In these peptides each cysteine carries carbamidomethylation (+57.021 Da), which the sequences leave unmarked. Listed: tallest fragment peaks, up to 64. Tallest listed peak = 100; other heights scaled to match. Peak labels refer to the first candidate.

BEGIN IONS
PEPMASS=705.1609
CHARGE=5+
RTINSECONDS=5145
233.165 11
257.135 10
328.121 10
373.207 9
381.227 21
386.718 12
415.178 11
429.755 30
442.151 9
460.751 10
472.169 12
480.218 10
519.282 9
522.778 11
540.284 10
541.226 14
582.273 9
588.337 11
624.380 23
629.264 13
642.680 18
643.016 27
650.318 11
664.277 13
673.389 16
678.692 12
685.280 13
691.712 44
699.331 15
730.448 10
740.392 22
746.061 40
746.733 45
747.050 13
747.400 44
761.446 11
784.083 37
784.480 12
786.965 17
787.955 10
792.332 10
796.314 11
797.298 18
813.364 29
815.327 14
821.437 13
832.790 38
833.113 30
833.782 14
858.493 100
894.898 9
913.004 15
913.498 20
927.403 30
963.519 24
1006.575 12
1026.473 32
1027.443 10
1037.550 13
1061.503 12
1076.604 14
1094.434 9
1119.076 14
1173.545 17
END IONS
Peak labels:
624.380: y6
761.446: y7 +H
381.227: y7 2+
858.493: y8 +P
429.755: y8 2+
1076.604: y10 +AF
588.337: y11 2+ +V
673.389: y13 2+ +GL
786.965: y16 2+ +GAV
913.004: y18 2+ +DH
963.519: y19 2+ +T
642.680: y19 3+
691.712: y20 3+ +F
746.061: y21 3+ +Y
832.790: y23 3+ +FI
813.364: b8
927.403: b9 +N
1026.473: b10 +V
1173.545: b11 +F
541.226: PDDNV internal
643.016: y19 3+ isotope
Candidates:
* VLESGPDDNVFIYFTDHGAVGLVAFPHGVLHAK (confidence 90%)
Mods: none
Elemental formula: C164H241N41O46
Monoisotopic mass: 3520.7779 Da
Error: -2.8 ppm
Precursor neutral mass: 3520.768 Da
Residues the ladder does not order: V1-D8, D16-H17, G18-V20, G21-L22, A24-F25, G28-K33

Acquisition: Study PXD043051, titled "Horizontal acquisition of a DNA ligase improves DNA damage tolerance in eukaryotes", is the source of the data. The sample is from Adineta vaga. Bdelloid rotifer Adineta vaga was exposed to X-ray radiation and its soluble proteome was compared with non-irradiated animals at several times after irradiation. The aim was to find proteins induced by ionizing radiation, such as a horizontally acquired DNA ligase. Sample conditions: material: whole animal soluble protein extract. Protease used: trypsin. Data were collected on timsTOF Pro.